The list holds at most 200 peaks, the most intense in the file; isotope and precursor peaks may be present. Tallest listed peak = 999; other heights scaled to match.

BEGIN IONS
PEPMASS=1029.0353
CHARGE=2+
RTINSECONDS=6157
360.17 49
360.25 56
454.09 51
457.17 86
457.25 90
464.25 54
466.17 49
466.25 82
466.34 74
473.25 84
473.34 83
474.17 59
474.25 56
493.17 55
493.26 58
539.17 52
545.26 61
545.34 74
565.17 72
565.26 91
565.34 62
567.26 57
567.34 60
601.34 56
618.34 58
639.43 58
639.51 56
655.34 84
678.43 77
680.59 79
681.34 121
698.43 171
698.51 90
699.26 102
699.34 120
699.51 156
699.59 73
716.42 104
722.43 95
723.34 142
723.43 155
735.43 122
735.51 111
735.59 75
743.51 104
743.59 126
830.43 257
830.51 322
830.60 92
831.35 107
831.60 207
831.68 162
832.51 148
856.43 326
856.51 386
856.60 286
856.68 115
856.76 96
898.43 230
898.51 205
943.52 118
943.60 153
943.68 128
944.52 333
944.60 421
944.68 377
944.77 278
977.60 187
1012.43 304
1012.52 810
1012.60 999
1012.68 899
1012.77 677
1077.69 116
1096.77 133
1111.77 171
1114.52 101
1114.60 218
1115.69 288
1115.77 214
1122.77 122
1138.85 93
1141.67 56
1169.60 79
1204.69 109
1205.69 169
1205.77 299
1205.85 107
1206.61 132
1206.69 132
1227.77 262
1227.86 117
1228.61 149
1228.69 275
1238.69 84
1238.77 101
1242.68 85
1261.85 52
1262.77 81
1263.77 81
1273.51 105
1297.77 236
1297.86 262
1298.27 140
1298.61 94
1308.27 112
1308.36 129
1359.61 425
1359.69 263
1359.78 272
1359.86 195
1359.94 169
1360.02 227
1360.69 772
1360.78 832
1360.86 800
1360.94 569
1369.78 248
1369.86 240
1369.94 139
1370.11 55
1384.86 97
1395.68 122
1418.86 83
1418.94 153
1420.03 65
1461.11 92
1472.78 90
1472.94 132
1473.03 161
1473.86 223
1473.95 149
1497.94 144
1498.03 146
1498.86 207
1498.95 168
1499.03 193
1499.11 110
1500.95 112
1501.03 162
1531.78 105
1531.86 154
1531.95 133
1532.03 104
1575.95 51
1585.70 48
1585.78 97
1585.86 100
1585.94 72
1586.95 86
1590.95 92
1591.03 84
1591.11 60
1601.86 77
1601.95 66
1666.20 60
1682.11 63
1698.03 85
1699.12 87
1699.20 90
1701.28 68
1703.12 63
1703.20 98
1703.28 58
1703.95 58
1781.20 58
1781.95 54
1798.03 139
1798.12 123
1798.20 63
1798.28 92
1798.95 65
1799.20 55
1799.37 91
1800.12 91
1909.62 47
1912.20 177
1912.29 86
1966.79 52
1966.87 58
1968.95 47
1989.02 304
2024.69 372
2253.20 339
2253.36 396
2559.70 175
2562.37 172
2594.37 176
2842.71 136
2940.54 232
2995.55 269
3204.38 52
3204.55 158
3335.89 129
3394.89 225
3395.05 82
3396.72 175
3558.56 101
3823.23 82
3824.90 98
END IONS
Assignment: FLEGIEYYVLNDQIVNK
Est. probability: 90%
Elemental formula: C96H145N21O29
Mass error: +2.1 ppm
Matched intensity: 6%
Cleavages seen: 8 of 16
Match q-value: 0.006
Source protein: DAK2 domain fusion YloV family protein (TS59_0528, A0AAE2JSV3)
Protein positions: 190-206
Residues the ladder does not order: F1-I5, E6-Y7, Y8-V9, V15-K17
Peak labels: y3 360.25; y4 473.25; y5 601.34; y6-H2O 698.43; y6 716.42; y7 830.51; y8 943.60; b9 1114.60; y10 1205.77; b10 1227.77; y12 1497.94; b14 1698.03; b14 isotope 1699.12

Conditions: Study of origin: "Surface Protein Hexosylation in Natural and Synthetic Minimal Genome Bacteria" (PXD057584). Organisms in this study: Mycoplasmoides genitalium G37 and Mycoplasma mycoides subsp. capri str. GM12. Sample details: strain: JCVI-Syn3A; material: membrane-enriched cell fraction; genotype: synthetic minimal genome; medium: SP4 medium with 3 mg/mL maltose; time: stationary phase; extract: trypsin/Lys-C digest, C18 cleanup. Digest: trypsin. The instrument used was LTQ Orbitrap Velos Pro. Expect fragment mass errors of up to 0.5 m/z.